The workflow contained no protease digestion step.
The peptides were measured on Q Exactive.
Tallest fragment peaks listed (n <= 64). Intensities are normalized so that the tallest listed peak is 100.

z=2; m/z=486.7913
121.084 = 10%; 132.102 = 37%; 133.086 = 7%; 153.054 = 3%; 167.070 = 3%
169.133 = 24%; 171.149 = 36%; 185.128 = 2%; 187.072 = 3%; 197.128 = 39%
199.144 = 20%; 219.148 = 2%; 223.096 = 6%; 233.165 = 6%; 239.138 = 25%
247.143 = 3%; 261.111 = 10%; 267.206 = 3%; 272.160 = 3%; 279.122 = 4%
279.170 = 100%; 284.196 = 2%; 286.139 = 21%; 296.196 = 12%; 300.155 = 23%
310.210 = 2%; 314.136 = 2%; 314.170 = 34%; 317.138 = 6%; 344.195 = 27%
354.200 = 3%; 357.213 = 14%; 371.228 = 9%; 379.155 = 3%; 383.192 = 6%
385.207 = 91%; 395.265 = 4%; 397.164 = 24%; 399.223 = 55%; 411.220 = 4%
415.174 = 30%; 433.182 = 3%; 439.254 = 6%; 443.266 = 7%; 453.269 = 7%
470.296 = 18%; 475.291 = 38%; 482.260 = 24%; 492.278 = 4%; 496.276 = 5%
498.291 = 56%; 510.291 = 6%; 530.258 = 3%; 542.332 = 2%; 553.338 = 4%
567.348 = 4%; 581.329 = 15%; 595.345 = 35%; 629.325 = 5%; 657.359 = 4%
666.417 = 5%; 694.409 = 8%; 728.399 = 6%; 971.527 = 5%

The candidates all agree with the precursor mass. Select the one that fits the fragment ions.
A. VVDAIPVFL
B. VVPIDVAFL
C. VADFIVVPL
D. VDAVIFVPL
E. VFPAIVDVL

The answer is VVDAIPVFL, option A.

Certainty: 0.99
Peaks accounted for: y1 (132.10), int(PV-28) (169.13), a2 (171.15), int(AI) (185.13), int(DA) (187.07), int(PV) (197.13), b2 (199.14), int(VF-28) (219.15), int(VF) (247.14), y2 (279.17), int(VDA) (286.14), int(DAI) (300.16), int(IPV) (310.21), b3 (314.17), int(PVF) (344.20), a4 (357.21), b4 (385.21), int(VDAI) (399.22), a5 (470.30), y4 (475.29), b5 (498.29), a6 (567.35), b6 (595.35), a7 (666.42), b7 (694.41)